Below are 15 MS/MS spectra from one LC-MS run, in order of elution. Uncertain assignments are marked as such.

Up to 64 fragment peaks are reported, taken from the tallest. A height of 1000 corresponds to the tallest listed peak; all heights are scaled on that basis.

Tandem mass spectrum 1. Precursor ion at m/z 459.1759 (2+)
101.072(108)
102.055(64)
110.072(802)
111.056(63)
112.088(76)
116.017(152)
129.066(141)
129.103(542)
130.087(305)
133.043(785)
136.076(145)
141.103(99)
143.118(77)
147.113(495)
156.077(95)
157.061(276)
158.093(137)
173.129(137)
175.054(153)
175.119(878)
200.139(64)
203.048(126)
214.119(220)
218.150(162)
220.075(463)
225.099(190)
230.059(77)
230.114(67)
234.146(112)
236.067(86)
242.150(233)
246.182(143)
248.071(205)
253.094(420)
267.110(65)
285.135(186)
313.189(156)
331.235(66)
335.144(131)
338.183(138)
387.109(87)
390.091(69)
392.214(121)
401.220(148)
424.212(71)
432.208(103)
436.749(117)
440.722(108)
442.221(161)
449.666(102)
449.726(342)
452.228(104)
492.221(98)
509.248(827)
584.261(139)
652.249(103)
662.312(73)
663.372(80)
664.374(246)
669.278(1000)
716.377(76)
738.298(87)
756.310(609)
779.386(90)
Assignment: C(+57.02)SC(+57.02)GNYR picked at isotope +1 (near certain)
Molecular formula: C34H53N13O13S2; Intensity explained: 44%
Fragment assignments:
ion	m/z
y1	175.119
y2	338.183
y3	452.228
y4	509.248
y5	669.278
y5++	335.144
y6	756.310
b2	248.071
y1-NH3	158.093
y4-NH3	492.221
y5-NH3	652.249
y6-H2O	738.298
b2-H2O	230.059
b3-H2O	390.091
a1	133.043
a2	220.075
parent-H2O++	449.666
Imm-R-NH3	112.088
Imm-Y	136.076

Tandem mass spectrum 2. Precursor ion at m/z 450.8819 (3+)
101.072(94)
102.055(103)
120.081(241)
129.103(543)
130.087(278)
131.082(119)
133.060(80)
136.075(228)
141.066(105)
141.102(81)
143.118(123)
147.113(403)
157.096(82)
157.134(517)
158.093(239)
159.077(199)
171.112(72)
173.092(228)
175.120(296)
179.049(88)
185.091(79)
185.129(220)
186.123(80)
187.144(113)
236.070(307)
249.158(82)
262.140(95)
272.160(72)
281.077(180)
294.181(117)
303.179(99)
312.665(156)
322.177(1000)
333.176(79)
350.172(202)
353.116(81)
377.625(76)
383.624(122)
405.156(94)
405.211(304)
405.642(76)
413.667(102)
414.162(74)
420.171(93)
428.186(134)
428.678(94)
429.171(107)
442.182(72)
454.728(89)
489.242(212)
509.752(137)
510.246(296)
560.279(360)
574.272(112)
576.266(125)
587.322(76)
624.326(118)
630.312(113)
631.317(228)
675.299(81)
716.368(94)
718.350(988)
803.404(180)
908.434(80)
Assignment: NAEQFK(+57.02)DQADK (likely)
Fragment assignments:
ion	m/z
y1	147.113
y2	262.140
y3	333.176
y5	576.266
y7++	454.728
y1-H2O	129.103
y1-NH3	130.087
y8-H2O++	509.752
y8-NH3++	510.246
y9-H2O++	574.272
a2	158.093
Imm-Q	101.072
Imm-E	102.055
Imm-F	120.081

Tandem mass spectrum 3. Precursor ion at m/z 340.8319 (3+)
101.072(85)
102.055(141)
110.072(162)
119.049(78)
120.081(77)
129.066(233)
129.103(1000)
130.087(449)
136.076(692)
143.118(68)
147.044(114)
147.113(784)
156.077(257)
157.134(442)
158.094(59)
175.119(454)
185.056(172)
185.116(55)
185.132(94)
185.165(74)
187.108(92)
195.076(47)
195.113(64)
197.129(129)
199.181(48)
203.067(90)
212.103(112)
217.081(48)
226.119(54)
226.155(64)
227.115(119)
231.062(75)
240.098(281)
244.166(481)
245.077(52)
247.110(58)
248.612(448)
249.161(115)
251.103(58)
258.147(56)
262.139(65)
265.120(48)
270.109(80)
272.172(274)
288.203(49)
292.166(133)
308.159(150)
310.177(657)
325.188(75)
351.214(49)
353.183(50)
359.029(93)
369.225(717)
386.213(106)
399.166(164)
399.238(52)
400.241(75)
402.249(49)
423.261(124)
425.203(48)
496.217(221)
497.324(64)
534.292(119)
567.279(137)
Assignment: DDEYKPPR picked at isotope +1 (near certain)
Molecular formula: C44H66N12O16; Intensity explained: 25%
Fragment assignments:
ion	m/z
y1	175.119
y2	272.172
y3	369.225
y3++	185.116
y4	497.324
y4++	249.161
b2	231.062
y1-NH3	158.094
y3-H2O	351.214
y6-H2O++	386.213
a2	203.067
Imm-E	102.055
Imm-Y	136.076

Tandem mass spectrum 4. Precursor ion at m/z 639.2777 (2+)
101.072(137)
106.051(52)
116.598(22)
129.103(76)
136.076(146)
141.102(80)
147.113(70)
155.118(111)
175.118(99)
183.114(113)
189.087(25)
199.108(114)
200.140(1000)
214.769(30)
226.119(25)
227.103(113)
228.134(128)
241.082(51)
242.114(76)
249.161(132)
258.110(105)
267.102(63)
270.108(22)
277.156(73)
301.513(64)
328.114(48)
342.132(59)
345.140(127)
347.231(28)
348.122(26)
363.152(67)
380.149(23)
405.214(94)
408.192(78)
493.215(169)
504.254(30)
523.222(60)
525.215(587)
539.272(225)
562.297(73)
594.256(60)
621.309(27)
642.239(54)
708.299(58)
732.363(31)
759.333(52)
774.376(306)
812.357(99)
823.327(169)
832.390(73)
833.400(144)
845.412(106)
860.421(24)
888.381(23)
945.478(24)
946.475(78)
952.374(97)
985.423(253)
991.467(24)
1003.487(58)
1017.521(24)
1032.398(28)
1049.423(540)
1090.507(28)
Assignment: NIPEDNADM(+15.99)NK picked at isotope +1 (near certain)
Molecular formula: C50H81N15O22S; Intensity explained: 54%
Fragment assignments:
ion	m/z
y1	147.113
y3	408.192
y4	523.222
y5	594.256
y6	708.299
y7	823.327
y8	952.374
y9	1049.423
y9++	525.215
b2	228.134
y1-H2O	129.103
y7-CH4SO	759.333
y9-CH4SO	985.423
y9-NH3	1032.398
y9-CH4SO++	493.215
a2	200.140
int(PE-CO)	199.108
int(PE)	227.103
int(PED)	342.132
int(PEDNAD)	642.239

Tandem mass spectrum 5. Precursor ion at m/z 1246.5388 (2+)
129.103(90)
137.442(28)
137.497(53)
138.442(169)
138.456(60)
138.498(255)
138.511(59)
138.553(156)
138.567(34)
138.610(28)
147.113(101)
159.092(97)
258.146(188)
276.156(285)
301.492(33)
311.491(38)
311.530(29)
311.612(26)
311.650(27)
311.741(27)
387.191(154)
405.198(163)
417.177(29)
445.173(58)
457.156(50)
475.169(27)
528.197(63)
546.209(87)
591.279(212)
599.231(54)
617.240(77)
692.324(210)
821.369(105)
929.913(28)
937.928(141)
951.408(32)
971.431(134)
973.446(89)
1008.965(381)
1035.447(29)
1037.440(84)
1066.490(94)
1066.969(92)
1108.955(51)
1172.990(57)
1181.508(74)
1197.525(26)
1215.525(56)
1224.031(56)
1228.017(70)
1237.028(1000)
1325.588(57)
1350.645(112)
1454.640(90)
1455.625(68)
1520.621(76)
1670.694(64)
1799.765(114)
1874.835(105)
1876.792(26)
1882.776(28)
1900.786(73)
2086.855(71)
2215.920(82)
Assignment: ETEDAAPTRPQEESEETWEEK picked at isotope +1 (near certain)
Molecular formula: C103H155N27O45; Intensity explained: 75%
Fragment assignments:
ion	m/z
y1	147.113
y2	276.156
y3	405.198
y4	591.279
y5	692.324
y6	821.369
y8	1037.440
y12	1520.621
y15	1874.835
y15++	937.928
y16++	973.446
y17++	1008.965
y18++	1066.490
y20++	1181.508
b4	475.169
b5	546.209
b6	617.240
b9	971.431
b12	1325.588
b13	1454.640
b15	1670.694
b16	1799.765
b17	1900.786
b18	2086.855
b19	2215.920
b20++	1172.990
y1-H2O	129.103
y2-H2O	258.146
y3-H2O	387.191
b4-H2O	457.156
b5-H2O	528.197
b6-H2O	599.231
b17-H2O	1882.776
b18-NH3++	1035.447
parent-H2O++	1237.028
int(ETW)	417.177
int(WEE)	445.173
Imm-W	159.092

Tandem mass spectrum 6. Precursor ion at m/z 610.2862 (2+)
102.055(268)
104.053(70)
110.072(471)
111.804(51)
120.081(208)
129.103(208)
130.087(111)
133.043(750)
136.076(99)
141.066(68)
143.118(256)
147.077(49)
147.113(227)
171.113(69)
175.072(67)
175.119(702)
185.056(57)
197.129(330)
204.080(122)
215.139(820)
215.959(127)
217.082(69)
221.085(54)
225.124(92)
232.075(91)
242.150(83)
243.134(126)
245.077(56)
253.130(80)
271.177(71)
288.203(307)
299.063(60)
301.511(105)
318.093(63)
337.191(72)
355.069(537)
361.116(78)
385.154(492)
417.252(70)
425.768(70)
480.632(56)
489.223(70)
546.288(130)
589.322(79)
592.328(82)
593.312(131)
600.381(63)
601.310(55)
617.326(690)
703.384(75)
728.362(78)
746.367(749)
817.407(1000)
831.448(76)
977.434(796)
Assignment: ELC(+57.02)AEAEEIR (toss-up) / ELC(+57.02)AEAEELR (toss-up)
These differ only by I and L, which have the same mass.
Fragment assignments, assuming the first:
ion	m/z
y1	175.119
y2	288.203
y4	546.288
y5	617.326
y6	746.367
y7	817.407
y8	977.434
y8++	489.223
b2	243.134
y2-NH3	271.177
y6-H2O	728.362
b2-H2O	225.124
b3-H2O	385.154
a1	102.055
a2	215.139
int(C(+57.02)A-CO)	204.080
int(C(+57.02)A)	232.075
int(C(+57.02)AE)	361.116
Imm-C(cam)	133.043

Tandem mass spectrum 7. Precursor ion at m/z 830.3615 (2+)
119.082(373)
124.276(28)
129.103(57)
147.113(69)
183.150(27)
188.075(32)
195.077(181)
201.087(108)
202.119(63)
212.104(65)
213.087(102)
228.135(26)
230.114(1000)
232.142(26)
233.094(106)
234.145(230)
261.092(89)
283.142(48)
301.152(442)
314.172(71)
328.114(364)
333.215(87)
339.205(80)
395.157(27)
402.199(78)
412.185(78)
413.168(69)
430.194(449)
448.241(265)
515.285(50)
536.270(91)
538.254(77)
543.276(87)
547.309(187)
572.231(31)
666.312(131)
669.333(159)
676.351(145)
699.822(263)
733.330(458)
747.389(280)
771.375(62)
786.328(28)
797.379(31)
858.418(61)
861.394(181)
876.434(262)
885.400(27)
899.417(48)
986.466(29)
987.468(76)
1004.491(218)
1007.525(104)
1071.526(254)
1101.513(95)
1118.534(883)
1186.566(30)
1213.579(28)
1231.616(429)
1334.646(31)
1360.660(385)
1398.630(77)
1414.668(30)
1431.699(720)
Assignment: MEPDDPIQPM(+15.99)EQGR picked at isotope +1 (likely)
Fragment assignments:
ion	m/z
y2	232.142
y6	733.330
y7	861.394
y9	1071.526
y9++	536.270
y10	1186.566
y12	1398.630
y12++	699.822
b2	261.092
y6-CH4SO	669.333
y12-CH4SO	1334.646
a2	233.094

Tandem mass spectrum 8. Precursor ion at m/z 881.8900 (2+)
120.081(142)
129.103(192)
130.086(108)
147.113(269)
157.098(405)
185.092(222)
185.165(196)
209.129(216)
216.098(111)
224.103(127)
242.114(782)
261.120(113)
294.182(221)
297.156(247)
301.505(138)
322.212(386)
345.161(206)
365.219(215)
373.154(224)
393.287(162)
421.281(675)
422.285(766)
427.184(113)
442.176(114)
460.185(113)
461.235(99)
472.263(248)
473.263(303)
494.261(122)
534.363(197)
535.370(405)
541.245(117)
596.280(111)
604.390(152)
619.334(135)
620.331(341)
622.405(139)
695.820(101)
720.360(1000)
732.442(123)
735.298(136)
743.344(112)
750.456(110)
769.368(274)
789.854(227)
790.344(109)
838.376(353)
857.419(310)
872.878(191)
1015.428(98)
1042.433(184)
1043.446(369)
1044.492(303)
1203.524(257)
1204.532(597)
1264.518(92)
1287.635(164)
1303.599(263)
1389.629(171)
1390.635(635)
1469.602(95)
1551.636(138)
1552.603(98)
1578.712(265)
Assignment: SPGMSVC(+57.02)WHPEEAFK picked at isotope +1 (near certain)
Molecular formula: C78H112N20O23S2; Intensity explained: 47%
Fragment assignments:
ion	m/z
y1	147.113
y2	294.182
y3	365.219
y4	494.261
y6	720.360
y7	857.419
y9	1203.524
y11	1389.629
b2	185.092
b3	242.114
b4	373.154
b5	460.185
b9	1042.433
y1-H2O	129.103
y1-NH3	130.086
b3-H2O	224.103
b5-H2O	442.176
b6-H2O	541.245
a2	157.098
a4	345.161
parent-NH3++	872.878
int(PEEA)	427.184
Imm-F	120.081
b9 isotope	1043.446
y9 isotope	1204.532
y11 isotope	1390.635

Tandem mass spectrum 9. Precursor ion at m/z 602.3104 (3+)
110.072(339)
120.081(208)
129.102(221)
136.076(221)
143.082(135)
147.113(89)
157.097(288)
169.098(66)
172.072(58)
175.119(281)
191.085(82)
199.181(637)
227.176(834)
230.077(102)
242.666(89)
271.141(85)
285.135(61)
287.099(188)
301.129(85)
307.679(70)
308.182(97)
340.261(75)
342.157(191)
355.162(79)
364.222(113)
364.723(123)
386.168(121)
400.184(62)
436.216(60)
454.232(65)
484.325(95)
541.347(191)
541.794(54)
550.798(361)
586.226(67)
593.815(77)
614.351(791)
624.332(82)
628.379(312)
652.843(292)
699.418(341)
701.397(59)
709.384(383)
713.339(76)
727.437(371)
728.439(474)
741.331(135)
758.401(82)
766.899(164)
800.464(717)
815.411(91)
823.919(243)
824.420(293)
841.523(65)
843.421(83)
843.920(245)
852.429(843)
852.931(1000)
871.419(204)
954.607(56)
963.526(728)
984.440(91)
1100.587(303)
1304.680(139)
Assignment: VGNDLGFHYTASGPLVR picked at isotope +2 (near certain)
Molecular formula: C81H123N23O24; Intensity explained: 65%
Fragment assignments:
ion	m/z
y1	175.119
y4	484.325
y4++	242.666
y5	541.347
y6	628.379
y7	699.418
y8	800.464
y9	963.526
y10	1100.587
y10++	550.798
y11++	624.332
y12	1304.680
y12++	652.843
y13++	709.384
y14++	766.899
y15++	823.919
y16++	852.429
b2	157.097
b3	271.141
b4	386.168
y10-H2O++	541.794
y15-NH3++	815.411
y16-H2O++	843.421
y16-NH3++	843.920
a2	129.102
int(GN)	172.072
int(ND)	230.077
int(FH)	285.135
int(GND)	287.099
int(HY)	301.129
int(GFH)	342.157
int(GNDL)	400.184
Imm-H	110.072
Imm-F	120.081
Imm-Y	136.076
y15++ isotope	824.420
y16++ isotope	852.931

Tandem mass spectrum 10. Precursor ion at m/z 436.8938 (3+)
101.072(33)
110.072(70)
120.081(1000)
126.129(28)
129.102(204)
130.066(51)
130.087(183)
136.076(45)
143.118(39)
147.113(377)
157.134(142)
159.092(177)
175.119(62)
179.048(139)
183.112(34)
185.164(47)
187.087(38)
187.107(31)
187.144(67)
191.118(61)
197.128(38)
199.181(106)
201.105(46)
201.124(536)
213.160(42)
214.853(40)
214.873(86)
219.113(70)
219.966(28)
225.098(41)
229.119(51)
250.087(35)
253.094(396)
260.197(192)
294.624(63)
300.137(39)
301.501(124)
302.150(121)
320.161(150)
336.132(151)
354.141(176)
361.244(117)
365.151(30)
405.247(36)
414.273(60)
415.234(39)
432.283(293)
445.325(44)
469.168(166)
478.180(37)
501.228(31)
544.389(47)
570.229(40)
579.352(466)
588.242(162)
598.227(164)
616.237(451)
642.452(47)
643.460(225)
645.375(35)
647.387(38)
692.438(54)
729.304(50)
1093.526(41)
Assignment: DHTDFIFATIK picked at isotope +1 (near certain)
Molecular formula: C61H90N14O18; Intensity explained: 64%
Fragment assignments:
ion	m/z
y1	147.113
y2	260.197
y3	361.244
y4	432.283
y5	579.352
y6	692.438
b2	253.094
b3	354.141
b4	469.168
b5	616.237
y1-H2O	129.102
y1-NH3	130.087
y4-H2O	414.273
b3-H2O	336.132
b5-H2O	598.227
a2	225.098
a5	588.242
int(FA-CO)	191.118
int(FA)	219.113
int(FAT-H2O)	302.150
int(FAT)	320.161
Imm-H	110.072
Imm-F	120.081

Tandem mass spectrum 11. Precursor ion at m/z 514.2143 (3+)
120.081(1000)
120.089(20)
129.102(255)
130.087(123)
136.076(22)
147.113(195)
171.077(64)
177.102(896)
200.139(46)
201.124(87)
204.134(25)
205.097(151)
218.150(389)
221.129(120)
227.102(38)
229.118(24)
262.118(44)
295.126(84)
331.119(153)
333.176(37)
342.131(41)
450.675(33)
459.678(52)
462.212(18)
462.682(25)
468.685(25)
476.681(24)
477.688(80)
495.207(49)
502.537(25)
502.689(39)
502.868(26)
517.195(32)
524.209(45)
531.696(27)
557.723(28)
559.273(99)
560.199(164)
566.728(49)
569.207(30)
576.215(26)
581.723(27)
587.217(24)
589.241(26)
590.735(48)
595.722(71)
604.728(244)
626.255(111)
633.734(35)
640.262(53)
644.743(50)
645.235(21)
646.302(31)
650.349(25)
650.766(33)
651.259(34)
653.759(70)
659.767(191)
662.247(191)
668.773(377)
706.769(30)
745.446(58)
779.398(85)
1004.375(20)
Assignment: GFGFVDFSSPEDAK + a calcium ion in place of two protons (+37.947 Da) (site open) (very likely)
Fragment assignments:
ion	m/z
y1	147.113
y2	218.150
y3	333.176
y5	559.273
y6	646.302
y9++	517.195
y10++	566.728
y11++	640.262
y12++	668.773
y13+++	495.207
b2	205.097
b3	262.118
y1-H2O	129.102
y1-NH3	130.087
y2-H2O	200.139
y2-NH3	201.124
y10-H2O++	557.723
y12-H2O++	659.767
a2	177.102
int(PE)	227.102
int(PED)	342.131
Imm-F	120.081

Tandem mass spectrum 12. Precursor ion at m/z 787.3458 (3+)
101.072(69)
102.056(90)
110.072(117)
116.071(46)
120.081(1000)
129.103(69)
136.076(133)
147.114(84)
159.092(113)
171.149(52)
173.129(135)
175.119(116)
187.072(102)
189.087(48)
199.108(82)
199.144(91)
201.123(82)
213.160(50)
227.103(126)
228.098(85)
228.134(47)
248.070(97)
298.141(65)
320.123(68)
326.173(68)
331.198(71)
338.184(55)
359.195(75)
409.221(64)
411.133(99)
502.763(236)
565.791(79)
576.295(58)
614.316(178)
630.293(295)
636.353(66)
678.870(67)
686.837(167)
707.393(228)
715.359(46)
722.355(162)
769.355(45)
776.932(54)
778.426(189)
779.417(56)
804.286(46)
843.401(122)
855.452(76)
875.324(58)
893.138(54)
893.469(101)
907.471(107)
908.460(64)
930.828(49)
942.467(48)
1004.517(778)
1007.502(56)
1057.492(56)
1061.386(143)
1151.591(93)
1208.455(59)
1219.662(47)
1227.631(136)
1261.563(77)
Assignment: LC(+57.02)GGDDDAAGEFFPEAAQVAYR picked at isotope +1 (near certain)
Molecular formula: C102H147N27O36S; Intensity explained: 54%
Fragment assignments:
ion	m/z
y1	175.119
y2	338.184
y3	409.221
y5	636.353
y6	707.393
y7	778.426
y8	907.471
y9	1004.517
y9++	502.763
y10	1151.591
y10++	576.295
b8	804.286
b9	875.324
b11	1061.386
b12	1208.455
int(DA)	187.072
int(PE-CO)	199.108
int(PE)	227.103
int(QV)	228.134
int(PEA)	298.141
Imm-Q	101.072
Imm-E	102.056
Imm-F	120.081
Imm-Y	136.076

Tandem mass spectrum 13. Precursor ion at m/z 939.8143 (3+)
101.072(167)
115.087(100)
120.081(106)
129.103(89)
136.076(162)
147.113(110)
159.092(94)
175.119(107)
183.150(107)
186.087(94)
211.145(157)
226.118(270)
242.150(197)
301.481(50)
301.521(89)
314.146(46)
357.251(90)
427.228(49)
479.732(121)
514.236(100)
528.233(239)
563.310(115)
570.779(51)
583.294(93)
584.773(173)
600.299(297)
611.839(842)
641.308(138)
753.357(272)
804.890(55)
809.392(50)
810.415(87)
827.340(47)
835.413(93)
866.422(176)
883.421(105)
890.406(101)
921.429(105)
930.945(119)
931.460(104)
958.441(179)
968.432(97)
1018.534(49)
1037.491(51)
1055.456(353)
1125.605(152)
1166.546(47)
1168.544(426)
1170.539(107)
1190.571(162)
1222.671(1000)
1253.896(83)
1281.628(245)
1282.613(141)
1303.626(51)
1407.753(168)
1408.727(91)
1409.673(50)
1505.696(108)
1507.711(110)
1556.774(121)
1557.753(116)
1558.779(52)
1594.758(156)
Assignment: NM(+15.99)NNHLSDLILQGQPPQALETEPIK picked at isotope +1 (very likely)
Molecular formula: C121H198N34O41S; Intensity explained: 57%
Fragment assignments:
ion	m/z
y1	147.113
y3	357.251
y10	1125.605
y10++	563.310
y11	1222.671
y11++	611.839
y13	1407.753
b7	827.340
b9	1055.456
b9++	528.233
b10	1168.544
b10++	584.773
b11	1281.628
b11++	641.308
b12	1409.673
b14	1594.758
y1-H2O	129.103
int(PI-CO)	183.150
int(QG)	186.087
int(PI)	211.145
int(QP)	226.118
int(LQ)	242.150
int(QGQ)	314.146
int(LQGQ)	427.228
Imm-Q	101.072

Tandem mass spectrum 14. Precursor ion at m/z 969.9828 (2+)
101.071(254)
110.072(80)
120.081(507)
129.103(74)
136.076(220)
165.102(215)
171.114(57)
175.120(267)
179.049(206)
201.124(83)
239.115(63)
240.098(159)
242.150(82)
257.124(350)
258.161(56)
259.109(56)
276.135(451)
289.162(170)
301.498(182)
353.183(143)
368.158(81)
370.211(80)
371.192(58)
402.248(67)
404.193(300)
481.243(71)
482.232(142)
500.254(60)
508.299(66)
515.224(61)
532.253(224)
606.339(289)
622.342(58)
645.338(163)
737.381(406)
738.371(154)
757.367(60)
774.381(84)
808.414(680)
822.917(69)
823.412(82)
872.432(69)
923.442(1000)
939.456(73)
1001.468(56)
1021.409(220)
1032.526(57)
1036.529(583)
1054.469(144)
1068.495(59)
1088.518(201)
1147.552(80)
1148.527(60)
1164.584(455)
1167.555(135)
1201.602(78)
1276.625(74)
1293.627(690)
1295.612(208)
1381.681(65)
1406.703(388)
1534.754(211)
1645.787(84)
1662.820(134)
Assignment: FQQQLEQLN(+0.98)AMGFINR picked at isotope +1 (very likely)
Molecular formula: C85H132N24O26S; Intensity explained: 68%
Fragment assignments:
ion	m/z
y1	175.120
y2	289.162
y3	402.248
y5	606.339
y6	737.381
y7	808.414
y8	923.442
y9	1036.529
y10	1164.584
y11	1293.627
y12	1406.703
y14	1662.820
b2	276.135
b3	404.193
b4	532.253
b5	645.338
b6	774.381
y10-NH3	1147.552
y14-H2O++	822.917
y14-NH3++	823.412
b2-NH3	259.109
b4-NH3	515.224
int(QL)	242.150
int(QQ)	257.124
int(QLE-H2O)	353.183
int(QQL)	370.211
int(QLE)	371.192
Imm-Q	101.071
Imm-F	120.081

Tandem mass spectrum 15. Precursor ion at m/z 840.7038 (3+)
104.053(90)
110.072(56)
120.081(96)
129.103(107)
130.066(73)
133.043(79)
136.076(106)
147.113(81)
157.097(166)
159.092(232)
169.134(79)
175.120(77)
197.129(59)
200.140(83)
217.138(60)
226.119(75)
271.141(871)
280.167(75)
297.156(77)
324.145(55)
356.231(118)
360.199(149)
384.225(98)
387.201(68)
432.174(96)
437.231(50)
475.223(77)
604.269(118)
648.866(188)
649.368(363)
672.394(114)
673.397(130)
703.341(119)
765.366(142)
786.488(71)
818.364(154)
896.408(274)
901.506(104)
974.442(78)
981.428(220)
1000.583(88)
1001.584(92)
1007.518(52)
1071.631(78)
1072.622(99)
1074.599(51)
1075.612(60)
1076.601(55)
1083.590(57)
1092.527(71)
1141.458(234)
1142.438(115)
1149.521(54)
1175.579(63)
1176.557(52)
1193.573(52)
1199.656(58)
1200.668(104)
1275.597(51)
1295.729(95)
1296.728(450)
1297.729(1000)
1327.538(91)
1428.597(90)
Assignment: HWIVDNMPVTWC(+57.02)YDVEDGQR (near certain)
Molecular formula: C111H158N30O34S2; Intensity explained: 32%; Cleavage: one end was not made by the enzyme
Fragment assignments:
ion	m/z
y1	175.120
y3	360.199
y4	475.223
y5	604.269
y6	703.341
y7	818.364
y8	981.428
y9	1141.458
y10	1327.538
y11	1428.597
b2	324.145
b3	437.231
b6	765.366
b7	896.408
b9	1092.527
b10	1193.573
b10-H2O	1175.579
b10-NH3	1176.557
int(VTW)	387.201
Imm-M	104.053
Imm-H	110.072
Imm-C(cam)	133.043
Imm-Y	136.076
Imm-W	159.092

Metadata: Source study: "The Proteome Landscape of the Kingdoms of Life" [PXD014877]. Recorded for this sample: organism: Gallus gallus; fraction: high-pH fraction 7. Protein cleavage by trypsin. Spectra were acquired by HCD fragmentation; the instrument was Q Exactive.